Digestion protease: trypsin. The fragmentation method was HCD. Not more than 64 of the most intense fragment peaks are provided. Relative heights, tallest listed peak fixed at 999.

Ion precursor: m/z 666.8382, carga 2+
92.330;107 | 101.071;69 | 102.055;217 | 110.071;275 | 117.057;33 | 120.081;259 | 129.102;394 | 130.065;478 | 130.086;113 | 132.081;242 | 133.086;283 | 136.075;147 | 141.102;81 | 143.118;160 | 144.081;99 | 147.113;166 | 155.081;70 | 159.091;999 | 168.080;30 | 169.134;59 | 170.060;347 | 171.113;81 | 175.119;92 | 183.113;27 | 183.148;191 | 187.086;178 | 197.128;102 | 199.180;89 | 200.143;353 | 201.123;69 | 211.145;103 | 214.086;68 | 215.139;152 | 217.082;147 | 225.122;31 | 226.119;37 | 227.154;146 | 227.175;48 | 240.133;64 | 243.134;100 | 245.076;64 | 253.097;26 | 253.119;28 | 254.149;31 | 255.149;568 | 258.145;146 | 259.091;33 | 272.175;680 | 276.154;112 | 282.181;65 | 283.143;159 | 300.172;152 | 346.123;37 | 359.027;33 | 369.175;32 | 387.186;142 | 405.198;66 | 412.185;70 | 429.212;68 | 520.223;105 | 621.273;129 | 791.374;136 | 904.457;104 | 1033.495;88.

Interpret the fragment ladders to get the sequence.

Precursor: m/z 666.8382; charge: 2+; neutral mass: 1331.662 Da.

Beginning at water plus a proton (19.018), read the y ions from the C-terminus:
y1 147.113: +128.095 = K
y2 276.154: +129.041 = E
y3 405.198: +129.044 = E
y4 520.223: +115.025 = D
y5 621.273: +101.050 = T
y7 791.374: +170.101 = a gap that fits A + V, or G + L/I (order open)
y8 904.457: +113.083 = L/I
y9 1033.495: +129.038 = E
From: last y ion; to: whole peptide (MH+); difference: 299.17 = a gap that fits L/I + W (order open)

b ions read from the N-terminal end; the starting point is a proton (1.007):
b2 300.172: +299.165 = a gap that fits L/I + W (order open)
b3 429.212: +129.040 = E

These steps get as far as (299.165 Da)EL(170.101 Da)TDEEK, leaving the gaps open. L is written for L/I.

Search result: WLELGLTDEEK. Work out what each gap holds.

299.165 = WL (calculated 299.163)
170.101 = GL (calculated 170.106)
Peptide mass: 1331.661 Da (calculated).

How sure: near certain, 99%
Peak identities:
147.113  y1 +K
276.154  y2 +E
405.198  y3 +E
520.223  y4 +D
621.273  y5 +T
791.374  y7 +GL
904.457  y8 +L
1033.495  y9 +E
300.172  b2 +WL
429.212  b3 +E
129.102  y1-H2O
130.086  y1-NH3
258.145  y2-H2O
387.186  y3-H2O
272.175  a2
346.123  internal TDE
102.055  Imm-E
159.091  Imm-W